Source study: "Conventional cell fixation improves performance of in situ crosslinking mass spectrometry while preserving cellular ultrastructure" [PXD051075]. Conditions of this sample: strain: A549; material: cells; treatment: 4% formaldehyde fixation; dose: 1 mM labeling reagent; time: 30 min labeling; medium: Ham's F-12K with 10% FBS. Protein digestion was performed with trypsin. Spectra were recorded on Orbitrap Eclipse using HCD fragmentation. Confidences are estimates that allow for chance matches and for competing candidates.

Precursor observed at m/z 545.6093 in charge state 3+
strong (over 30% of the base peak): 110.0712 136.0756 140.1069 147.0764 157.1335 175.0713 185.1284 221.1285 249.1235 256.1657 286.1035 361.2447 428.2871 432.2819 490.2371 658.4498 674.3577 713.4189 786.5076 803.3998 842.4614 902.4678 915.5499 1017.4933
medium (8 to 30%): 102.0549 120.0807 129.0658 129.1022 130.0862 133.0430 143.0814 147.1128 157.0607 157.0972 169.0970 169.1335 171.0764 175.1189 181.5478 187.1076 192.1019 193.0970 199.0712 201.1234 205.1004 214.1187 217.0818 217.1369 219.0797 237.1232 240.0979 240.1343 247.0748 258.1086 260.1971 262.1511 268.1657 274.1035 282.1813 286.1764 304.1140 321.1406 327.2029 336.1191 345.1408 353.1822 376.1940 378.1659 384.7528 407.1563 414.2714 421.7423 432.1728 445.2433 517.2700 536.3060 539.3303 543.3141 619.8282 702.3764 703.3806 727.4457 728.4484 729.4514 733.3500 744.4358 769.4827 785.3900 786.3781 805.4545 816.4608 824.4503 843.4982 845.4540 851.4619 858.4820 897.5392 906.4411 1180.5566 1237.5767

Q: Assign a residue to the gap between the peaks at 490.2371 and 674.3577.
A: The interval measures 184.1206 and matches lysine (K) with propionylation, residue mass 184.1212.

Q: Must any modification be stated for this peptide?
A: Modified: yes (propionylation on K11).

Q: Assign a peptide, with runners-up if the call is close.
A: ALAAAGYDVEK(prop)NNSR (high, 90%)

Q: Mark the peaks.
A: 102.0549 (imm E), 136.0756 (imm Y), 157.1335 (a2), 175.1189 (y1), 185.1284 (b2), 214.1187 (int(AAA)), 256.1657 (b3), 262.1511 (y2), 327.2029 (b4), 336.1191 (int(GYD)), 376.1940 (y3), 378.1659 (int(YDV)), 407.1563 (int(AGYD)), 490.2371 (y4), 674.3577 (y5), 733.3500 (b8), 785.3900 (y6-H2O), 786.3781 (y6-NH3), 803.3998 (y6), 902.4678 (y7), 1017.4933 (y8), 1180.5566 (y9), 1237.5767 (y10)